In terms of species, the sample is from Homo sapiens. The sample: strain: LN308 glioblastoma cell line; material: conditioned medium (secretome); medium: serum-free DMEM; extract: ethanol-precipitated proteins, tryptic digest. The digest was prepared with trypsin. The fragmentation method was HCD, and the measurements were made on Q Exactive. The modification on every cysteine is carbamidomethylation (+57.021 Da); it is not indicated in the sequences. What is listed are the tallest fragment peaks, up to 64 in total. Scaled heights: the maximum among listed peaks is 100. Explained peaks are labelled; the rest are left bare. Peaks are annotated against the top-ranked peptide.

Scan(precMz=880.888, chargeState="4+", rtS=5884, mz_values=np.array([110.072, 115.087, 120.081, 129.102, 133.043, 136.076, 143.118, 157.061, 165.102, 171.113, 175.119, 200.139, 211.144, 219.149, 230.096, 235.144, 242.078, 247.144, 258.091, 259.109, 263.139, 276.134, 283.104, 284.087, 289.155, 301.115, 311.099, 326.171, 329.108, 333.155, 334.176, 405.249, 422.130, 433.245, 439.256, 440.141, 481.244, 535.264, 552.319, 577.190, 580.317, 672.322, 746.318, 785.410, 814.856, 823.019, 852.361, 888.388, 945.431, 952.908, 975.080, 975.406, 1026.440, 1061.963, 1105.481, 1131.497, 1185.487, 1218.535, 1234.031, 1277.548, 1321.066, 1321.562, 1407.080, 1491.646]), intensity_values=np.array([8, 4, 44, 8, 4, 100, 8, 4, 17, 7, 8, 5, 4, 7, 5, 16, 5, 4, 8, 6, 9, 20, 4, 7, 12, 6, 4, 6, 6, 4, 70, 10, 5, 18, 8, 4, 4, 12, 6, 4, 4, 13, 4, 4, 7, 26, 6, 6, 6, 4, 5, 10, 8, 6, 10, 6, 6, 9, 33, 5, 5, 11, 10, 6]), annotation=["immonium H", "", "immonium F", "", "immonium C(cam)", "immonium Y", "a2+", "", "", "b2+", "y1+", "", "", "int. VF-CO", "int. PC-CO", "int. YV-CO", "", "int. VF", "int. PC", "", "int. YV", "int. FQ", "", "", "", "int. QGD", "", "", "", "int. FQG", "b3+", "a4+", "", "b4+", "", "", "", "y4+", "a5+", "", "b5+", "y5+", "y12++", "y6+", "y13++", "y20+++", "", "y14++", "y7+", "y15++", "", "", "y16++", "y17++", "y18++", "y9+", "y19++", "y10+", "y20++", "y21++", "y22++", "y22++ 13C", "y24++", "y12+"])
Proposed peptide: GLYVFQGDSSPCSAFEFHCLSGECIHSSWR, confident, 99%
Formula: C154H218N42O48S3; Bond coverage: 23 of 29; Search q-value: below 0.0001; From protein: Low-density lipoprotein receptor (LDLR, P01130); Taxon: Homo sapiens; Order not fixed by the main ion series: G1-L2, G7-D8, C19-L20, G22-E23, S27-W29